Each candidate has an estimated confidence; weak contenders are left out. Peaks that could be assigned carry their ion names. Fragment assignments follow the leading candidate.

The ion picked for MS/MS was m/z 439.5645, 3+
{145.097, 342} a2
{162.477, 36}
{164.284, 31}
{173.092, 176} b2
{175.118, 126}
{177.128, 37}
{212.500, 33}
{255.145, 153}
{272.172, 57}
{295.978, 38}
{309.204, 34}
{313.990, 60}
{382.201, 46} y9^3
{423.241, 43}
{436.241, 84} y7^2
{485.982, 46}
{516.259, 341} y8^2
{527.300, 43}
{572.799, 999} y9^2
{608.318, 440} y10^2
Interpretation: TALC[Carbamidomethyl]VHLFARE, 0.85
Modified residues: carbamidomethylation on C4
Theoretical neutral mass: 1315.6707 Da
Mass error: +0.7 ppm
Share of listed intensity explained: 77%
Precursor neutral mass: 1315.672 Da
Peptide ends: one end was not made by the enzyme
Order not fixed by the main ion series: V5-E11

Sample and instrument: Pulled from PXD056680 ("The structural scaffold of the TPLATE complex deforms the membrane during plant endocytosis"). Source species: Arabidopsis thaliana. Peptides were generated by digestion with trypsin.